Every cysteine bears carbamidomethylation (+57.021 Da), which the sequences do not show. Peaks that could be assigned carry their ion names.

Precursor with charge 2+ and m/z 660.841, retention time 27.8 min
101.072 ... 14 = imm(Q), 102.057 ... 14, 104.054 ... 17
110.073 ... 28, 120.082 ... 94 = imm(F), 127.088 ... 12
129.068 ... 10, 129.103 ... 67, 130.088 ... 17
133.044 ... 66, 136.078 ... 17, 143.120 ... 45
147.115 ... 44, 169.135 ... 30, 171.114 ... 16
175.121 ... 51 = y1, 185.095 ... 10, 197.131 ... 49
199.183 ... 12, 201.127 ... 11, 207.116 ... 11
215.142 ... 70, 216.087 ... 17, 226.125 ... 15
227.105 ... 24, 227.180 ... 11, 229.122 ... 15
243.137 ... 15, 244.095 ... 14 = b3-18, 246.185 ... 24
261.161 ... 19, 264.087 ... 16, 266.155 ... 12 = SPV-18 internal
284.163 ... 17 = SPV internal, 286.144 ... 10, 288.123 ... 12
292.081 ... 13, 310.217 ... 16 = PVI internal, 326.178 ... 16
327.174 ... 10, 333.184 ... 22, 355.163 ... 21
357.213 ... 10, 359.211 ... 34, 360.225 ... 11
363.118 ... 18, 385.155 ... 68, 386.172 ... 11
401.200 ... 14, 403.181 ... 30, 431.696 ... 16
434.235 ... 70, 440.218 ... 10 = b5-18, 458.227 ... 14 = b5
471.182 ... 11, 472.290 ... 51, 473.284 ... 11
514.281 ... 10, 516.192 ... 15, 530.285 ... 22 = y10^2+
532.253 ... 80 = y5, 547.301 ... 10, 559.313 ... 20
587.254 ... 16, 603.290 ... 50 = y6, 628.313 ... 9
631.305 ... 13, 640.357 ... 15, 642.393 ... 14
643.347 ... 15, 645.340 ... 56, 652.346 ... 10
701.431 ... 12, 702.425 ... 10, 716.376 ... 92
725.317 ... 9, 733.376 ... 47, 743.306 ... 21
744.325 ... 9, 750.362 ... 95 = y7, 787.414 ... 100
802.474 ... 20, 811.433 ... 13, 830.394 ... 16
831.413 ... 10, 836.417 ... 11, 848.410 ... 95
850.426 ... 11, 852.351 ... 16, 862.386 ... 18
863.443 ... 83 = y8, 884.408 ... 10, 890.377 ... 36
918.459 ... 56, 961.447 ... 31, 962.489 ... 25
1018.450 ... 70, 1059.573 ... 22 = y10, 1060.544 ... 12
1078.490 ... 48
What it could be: {"SSSPVIFAGGQDR": "confident, 99%"}
Chemical formula: C56H89N17O20
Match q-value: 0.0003
From protein: Poly(rC)-binding protein 2 (PCBP2, Q15366)
Protein positions: 187-199
Species: Homo sapiens
Peptide ends: one end was not made by the enzyme
Stretches of unproven order: P4-V5, G9-D12

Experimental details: The sample was taken from Homo sapiens. Experimental condition: strain: HK-2; material: cells. Enzyme used for proteolysis: trypsin. Acquired on Q Exactive with HCD.